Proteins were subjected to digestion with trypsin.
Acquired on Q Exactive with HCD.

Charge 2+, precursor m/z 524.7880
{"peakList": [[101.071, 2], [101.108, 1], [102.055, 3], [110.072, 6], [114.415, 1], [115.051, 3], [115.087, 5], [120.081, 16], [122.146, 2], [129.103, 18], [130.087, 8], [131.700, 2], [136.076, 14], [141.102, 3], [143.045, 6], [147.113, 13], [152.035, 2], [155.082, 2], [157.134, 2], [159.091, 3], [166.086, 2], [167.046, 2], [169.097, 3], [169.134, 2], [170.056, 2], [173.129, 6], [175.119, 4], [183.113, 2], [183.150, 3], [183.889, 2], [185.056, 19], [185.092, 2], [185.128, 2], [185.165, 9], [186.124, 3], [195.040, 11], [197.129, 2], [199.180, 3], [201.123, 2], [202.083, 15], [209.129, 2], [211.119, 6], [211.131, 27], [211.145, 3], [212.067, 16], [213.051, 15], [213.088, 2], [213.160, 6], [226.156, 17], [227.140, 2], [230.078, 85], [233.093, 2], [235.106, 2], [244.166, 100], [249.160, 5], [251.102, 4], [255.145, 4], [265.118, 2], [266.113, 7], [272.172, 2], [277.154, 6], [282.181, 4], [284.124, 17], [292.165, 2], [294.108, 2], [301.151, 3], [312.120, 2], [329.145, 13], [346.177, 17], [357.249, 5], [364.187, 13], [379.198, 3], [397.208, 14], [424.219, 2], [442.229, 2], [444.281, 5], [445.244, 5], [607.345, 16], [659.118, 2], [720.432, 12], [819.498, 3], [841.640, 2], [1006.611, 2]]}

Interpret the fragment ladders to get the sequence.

Precursor neutral mass is 1047.561 Da (m/z 524.7880, charge state 2+).

y ladder, read from the C-terminal end, beginning with water plus a proton (19.018):
y1 147.113: +128.095 = K
y2 244.166: +97.053 = P
y3 357.249: +113.083 = L/I
y4 444.281: +87.032 = S
y5 607.345: +163.064 = Y
y6 720.432: +113.087 = L/I
y7 819.498: +99.066 = V
Remaining mass between the last y ion and MH+: 229.07 = a mass that would fit D + N

Start at 1.007 (a proton) and follow the b series from the N-terminus:
b2 230.078: +229.071 = a mass that would fit D + N
b3 329.145: +99.067 = V
b4 442.229: +113.084 = L/I

So far the sequence reads {229.071}VLYSLPK, with masses in place of the unread parts. L is written for L/I.

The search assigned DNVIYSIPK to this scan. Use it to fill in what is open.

DN weighs 229.070, for the gap of 229.071.
Calculated mass 1047.560 Da; observed 1047.561 Da.

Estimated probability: 0.99
Peaks accounted for:
101.108 → imm. K
129.103 → y(1)-H2O
130.087 → y(1)-NH3
136.076 → imm. Y
147.113 → y(1)
173.129 → int. SI-CO
183.113 → int. SI-H2O
183.150 → int. IP-CO
185.165 → int. VI-CO
201.123 → int. SI
202.083 → a(2)
211.145 → int. IP
212.067 → b(2)-H2O
213.051 → b(2)-NH3
213.160 → int. VI
226.156 → y(2)-H2O
227.140 → y(2)-NH3
230.078 → b(2)
233.093 → int. YS-H2O
244.166 → y(2)
249.160 → int. IY-CO
251.102 → int. YS
277.154 → int. IY
301.151 → a(3)
312.120 → b(3)-NH3
329.145 → b(3)
346.177 → int. IYS-H2O
357.249 → y(3)
364.187 → int. IYS
424.219 → b(4)-H2O
442.229 → b(4)
444.281 → y(4)
607.345 → y(5)
720.432 → y(6)
819.498 → y(7)